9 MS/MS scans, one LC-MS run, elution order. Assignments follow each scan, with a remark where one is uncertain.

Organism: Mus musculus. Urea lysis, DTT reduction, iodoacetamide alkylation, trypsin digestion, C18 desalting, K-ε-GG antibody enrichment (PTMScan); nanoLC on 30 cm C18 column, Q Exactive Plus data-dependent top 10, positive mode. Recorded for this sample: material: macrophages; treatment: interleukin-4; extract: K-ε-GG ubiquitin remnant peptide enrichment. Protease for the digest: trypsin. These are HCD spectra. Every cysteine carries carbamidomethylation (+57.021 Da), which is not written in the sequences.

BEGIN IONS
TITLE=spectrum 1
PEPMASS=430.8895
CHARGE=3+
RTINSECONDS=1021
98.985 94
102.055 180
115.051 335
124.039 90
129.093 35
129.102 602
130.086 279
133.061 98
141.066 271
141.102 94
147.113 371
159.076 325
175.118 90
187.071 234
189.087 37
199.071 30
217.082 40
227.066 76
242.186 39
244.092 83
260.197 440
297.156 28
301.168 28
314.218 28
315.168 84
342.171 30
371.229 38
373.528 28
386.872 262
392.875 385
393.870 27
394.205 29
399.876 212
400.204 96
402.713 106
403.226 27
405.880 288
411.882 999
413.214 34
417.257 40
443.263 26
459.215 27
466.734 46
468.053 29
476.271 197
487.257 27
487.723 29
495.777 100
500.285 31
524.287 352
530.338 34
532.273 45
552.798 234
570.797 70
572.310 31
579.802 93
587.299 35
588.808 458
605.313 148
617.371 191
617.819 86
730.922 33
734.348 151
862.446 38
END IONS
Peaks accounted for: 147.113 = y1+; 260.197 = y2+; 476.271 = y4+; 605.313 = y5+; 552.798 = y8++; 411.882 = y9+++; 187.071 = b2+; 315.168 = b3+; 129.102 = y1-H2O+; 130.086 = y1-NH3+; 242.186 = y2-H2O+; 371.229 = y3-H2O+; 587.299 = y5-H2O+; 297.156 = b3-H2O+; 159.076 = a2+; 500.285 = int. EKK[GG]; 102.055 = immonium E
Peptide matches:
1. GEKK[GG]EESELK - fair, 75%
2. GEK[GG]KEESELK - speculative, 20%
Taxon: Mus musculus

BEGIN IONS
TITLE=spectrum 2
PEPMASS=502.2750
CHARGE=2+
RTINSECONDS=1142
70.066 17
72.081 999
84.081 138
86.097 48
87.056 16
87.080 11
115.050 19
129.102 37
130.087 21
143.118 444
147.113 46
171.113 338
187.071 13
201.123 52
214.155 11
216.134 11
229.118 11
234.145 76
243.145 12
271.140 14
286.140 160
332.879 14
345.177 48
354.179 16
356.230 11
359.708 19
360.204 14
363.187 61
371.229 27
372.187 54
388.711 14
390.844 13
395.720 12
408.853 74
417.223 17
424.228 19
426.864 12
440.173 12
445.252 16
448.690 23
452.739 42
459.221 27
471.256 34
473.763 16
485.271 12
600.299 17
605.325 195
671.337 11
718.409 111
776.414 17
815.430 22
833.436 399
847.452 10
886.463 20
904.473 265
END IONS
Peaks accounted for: 147.113 = y1+; 234.145 = y2+; 363.187 = y3+; 605.325 = y4+; 718.409 = y5+; 359.708 = y5++; 833.436 = y6+; 417.223 = y6++; 904.473 = y7+; 452.739 = y7++; 171.113 = b2+; 286.140 = b3+; 129.102 = y1-H2O+; 130.087 = y1-NH3+; 216.134 = y2-H2O+; 345.177 = y3-H2O+; 815.430 = y6-H2O+; 886.463 = y7-H2O+; 143.118 = a2+; 187.071 = int. AD; 201.123 = int. DI-CO; 229.118 = int. DI; 354.179 = int. K[GG]E-H2O; 356.230 = int. IK[GG]; 372.187 = int. K[GG]E; 459.221 = int. K[GG]ES; 471.256 = int. DIK[GG]; 485.271 = int. IK[GG]E; 600.299 = int. DIK[GG]E; 72.081 = immonium V; 84.081 = immonium K-NH3; 86.097 = immonium L/I
Peptide matches:
1. VADIK[GG]ESK - firm, 99%
Share of listed intensity explained: 90%
Cleavages seen: 7 of 7
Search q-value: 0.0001
Taxon: Mus musculus

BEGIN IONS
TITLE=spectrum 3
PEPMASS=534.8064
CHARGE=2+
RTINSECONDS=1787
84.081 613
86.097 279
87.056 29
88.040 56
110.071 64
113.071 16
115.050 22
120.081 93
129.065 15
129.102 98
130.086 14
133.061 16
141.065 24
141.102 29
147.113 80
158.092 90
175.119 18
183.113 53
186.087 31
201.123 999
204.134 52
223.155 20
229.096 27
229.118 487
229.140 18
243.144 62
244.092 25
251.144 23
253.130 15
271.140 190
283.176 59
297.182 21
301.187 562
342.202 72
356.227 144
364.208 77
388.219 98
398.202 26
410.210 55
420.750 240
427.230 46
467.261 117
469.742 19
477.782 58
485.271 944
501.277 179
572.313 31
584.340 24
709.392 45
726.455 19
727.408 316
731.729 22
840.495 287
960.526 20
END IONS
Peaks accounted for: 147.113 = y1+; 204.134 = y2+; 301.187 = y3+; 388.219 = y4+; 485.271 = y5+; 727.408 = y6+; 364.208 = y6++; 840.495 = y7+; 420.750 = y7++; 229.118 = b2+; 342.202 = b3+; 584.340 = b4+; 129.102 = y1-H2O+; 130.086 = y1-NH3+; 283.176 = y3-H2O+; 467.261 = y5-H2O+; 709.392 = y6-H2O+; 88.040 = a1+; 201.123 = a2+; 356.227 = int. LK[GG]; 427.230 = int. K[GG]PS; 84.081 = immonium K-NH3; 86.097 = immonium L/I
Peptide matches:
1. DILK[GG]PSPGK - firm, 99%
Share of listed intensity explained: 81%
Cleavages seen: 7 of 8
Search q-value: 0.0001
Taxon: Mus musculus

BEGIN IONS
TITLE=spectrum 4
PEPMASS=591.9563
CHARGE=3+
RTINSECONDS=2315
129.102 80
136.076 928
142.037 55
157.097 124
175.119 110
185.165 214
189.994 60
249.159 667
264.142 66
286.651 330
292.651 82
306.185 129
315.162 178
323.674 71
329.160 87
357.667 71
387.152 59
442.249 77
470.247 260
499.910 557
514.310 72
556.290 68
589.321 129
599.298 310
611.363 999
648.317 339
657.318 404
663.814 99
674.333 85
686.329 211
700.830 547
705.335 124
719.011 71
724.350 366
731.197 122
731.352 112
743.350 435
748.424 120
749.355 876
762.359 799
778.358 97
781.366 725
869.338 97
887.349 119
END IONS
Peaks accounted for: 175.119 = y1+; 514.310 = y3+; 611.363 = y4+; 306.185 = y4++; 748.424 = y5+; 556.290 = y8++; 657.318 = y10++; 700.830 = y11++; 749.355 = y12++; 499.910 = y12+++; 648.317 = y10-H2O++; 249.159 = a2+; 387.152 = int. PSSD; 136.076 = immonium Y
Peptide matches:
1. YLPSSDEFSHPPK[GG]R - firm, 99%
Share of listed intensity explained: 51%
Cleavages seen: 8 of 13
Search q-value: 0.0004
Taxon: Mus musculus

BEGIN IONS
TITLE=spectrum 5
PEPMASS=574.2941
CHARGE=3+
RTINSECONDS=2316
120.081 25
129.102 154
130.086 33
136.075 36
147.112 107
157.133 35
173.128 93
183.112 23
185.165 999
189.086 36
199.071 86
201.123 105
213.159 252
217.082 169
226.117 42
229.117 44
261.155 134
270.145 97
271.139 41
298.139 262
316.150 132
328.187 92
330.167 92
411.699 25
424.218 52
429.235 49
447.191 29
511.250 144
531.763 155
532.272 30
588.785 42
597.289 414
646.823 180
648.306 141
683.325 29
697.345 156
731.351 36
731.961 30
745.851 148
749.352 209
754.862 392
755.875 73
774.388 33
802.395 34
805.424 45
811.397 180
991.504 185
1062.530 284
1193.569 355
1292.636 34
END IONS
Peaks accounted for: 147.112 = y1+; 261.155 = y2+; 424.218 = y3+; 511.250 = y4+; 648.306 = y5+; 749.352 = y6+; 991.504 = y7+; 1062.530 = y8+; 531.763 = y8++; 1193.569 = y9+; 597.289 = y9++; 1292.636 = y10+; 646.823 = y10++; 697.345 = y11++; 754.862 = y12++; 811.397 = y13++; 213.159 = b2+; 328.187 = b3+; 429.235 = b4+; 129.102 = y1-H2O+; 130.086 = y1-NH3+; 731.351 = y6-H2O+; 745.851 = y12-H2O++; 802.395 = y13-H2O++; 185.165 = a2+; 173.128 = int. TV-CO; 183.112 = int. TV-H2O; 189.086 = int. DT-CO; 199.071 = int. DT-H2O; 201.123 = int. TV; 217.082 = int. DT; 229.117 = int. LD; 298.139 = int. DTV-H2O; 316.150 = int. DTV; 330.167 = int. LDT; 447.191 = int. DTVM; 136.075 = immonium Y
Peptide matches:
1. VLDTVMAK[GG]THSYNK - firm, 99%
Share of listed intensity explained: 92%
Cleavages seen: 13 of 13
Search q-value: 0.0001
Taxon: Mus musculus

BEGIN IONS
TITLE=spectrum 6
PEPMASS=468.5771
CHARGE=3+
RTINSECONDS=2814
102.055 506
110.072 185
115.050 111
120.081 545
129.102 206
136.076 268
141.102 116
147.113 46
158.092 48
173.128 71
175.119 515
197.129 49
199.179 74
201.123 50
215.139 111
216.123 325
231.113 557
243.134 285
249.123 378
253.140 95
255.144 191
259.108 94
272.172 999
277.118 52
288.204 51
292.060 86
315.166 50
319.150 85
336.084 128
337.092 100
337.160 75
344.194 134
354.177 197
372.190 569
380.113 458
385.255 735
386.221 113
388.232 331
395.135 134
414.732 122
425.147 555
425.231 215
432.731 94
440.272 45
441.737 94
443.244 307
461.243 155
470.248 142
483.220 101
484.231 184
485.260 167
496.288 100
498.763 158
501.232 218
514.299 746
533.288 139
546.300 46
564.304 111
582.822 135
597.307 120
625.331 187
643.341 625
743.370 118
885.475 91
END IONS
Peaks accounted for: 175.119 = y1+; 272.172 = y2+; 385.255 = y3+; 514.299 = y4+; 643.341 = y5+; 885.475 = y6+; 443.244 = y6++; 564.304 = y8++; 277.118 = b2+; 158.092 = y1-NH3+; 255.144 = y2-NH3+; 496.288 = y4-H2O+; 625.331 = y5-H2O+; 498.763 = y7-H2O++; 259.108 = b2-H2O+; 372.190 = b3-H2O+; 501.232 = b4-H2O+; 743.370 = b5-H2O+; 102.055 = a1+; 249.123 = a2+; 215.139 = int. LE-CO; 243.134 = int. LE; 120.081 = immonium F
Peptide matches:
1. EFLEK[GG]EELPR - firm, 99%
Share of listed intensity explained: 55%
Cleavages seen: 7 of 9
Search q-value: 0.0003
Taxon: Mus musculus

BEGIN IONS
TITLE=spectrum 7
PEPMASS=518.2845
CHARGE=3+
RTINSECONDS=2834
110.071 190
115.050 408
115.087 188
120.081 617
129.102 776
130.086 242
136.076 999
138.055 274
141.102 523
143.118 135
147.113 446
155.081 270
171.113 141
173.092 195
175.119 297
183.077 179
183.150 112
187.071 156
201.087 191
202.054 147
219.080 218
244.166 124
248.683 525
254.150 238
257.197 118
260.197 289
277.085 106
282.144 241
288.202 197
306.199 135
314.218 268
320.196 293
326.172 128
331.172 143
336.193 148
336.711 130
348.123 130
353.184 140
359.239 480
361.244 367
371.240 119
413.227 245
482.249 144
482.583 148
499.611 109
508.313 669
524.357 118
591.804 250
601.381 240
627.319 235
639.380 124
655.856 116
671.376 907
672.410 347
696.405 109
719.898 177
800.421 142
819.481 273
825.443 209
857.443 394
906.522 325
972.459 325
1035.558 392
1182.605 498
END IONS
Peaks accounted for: 147.113 = y1+; 260.197 = y2+; 361.244 = y3+; 508.313 = y4+; 671.376 = y5+; 336.193 = y5++; 800.421 = y6+; 857.443 = y7+; 972.459 = y8+; 1182.605 = y10+; 591.804 = y10++; 655.856 = y11++; 371.240 = b2+; 696.405 = b5+; 129.102 = y1-H2O+; 130.086 = y1-NH3+; 326.172 = int. PLD; 120.081 = immonium F; 136.076 = immonium Y
Peptide matches:
1. K[GG]KPLDGEYFTLK - good, 85%
2. KK[GG]PLDGEYFTLK - speculative, 10%
Share of listed intensity explained: 43%
Cleavages seen: 10 of 11

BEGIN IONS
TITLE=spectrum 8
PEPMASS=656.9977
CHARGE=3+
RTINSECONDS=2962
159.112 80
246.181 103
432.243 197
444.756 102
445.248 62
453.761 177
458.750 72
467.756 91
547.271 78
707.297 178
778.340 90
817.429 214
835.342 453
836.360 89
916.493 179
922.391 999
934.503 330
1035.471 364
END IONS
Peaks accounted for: 246.181 = y2+; 432.243 = y4+; 547.271 = y5+; 707.297 = y6+; 778.340 = y7+; 922.391 = y9+; 1035.471 = y10+; 934.503 = b8+; 467.756 = b8++; 817.429 = b7-H2O+; 916.493 = b8-H2O+; 458.750 = b8-H2O++
Peptide matches:
1. HPK[GG]SLASVLSGACDGEVK - good, 90%
Share of listed intensity explained: 75%
Cleavages seen: 7 of 17
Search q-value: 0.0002
Taxon: Mus musculus

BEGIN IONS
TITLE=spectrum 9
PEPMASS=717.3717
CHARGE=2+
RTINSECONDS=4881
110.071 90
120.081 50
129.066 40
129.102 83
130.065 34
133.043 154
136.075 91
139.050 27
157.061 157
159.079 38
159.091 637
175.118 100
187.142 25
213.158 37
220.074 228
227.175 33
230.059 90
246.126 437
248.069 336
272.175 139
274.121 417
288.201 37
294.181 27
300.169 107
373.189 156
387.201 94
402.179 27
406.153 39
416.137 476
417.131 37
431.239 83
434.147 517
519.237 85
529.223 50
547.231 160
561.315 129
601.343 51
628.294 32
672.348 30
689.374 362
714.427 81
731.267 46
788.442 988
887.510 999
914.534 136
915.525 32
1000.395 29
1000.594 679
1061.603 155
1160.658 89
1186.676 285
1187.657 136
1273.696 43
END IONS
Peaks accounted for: 175.118 = y1+; 288.201 = y2+; 561.315 = y4+; 689.374 = y5+; 788.442 = y6+; 887.510 = y7+; 1000.594 = y8+; 1186.676 = y9+; 1273.696 = y10+; 248.069 = b2+; 434.147 = b3+; 547.231 = b4+; 672.348 = y5-NH3+; 230.059 = b2-H2O+; 416.137 = b3-H2O+; 529.223 = b4-H2O+; 628.294 = b5-H2O+; 133.043 = a1+; 220.074 = a2+; 406.153 = a3+; 519.237 = a4+; 213.158 = int. LV; 227.175 = int. LL; 272.175 = int. WL-CO; 300.169 = int. WL; 387.201 = int. SWL; 402.179 = int. QCL; 159.091 = immonium W
Peptide matches:
1. CSWLVVQCLLR - firm, 99%
Share of listed intensity explained: 73%
Cleavages seen: 9 of 10
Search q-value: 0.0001
Taxon: Mus musculus
Looks chimeric with: CLVFSLIGLHFK/2 at m/z 717.40, with 274.121 = b2+; 294.181 = y2+; 373.189 = b3+; 431.239 = y3+; 601.343 = y5+; 714.427 = y6+; 1061.603 = y9+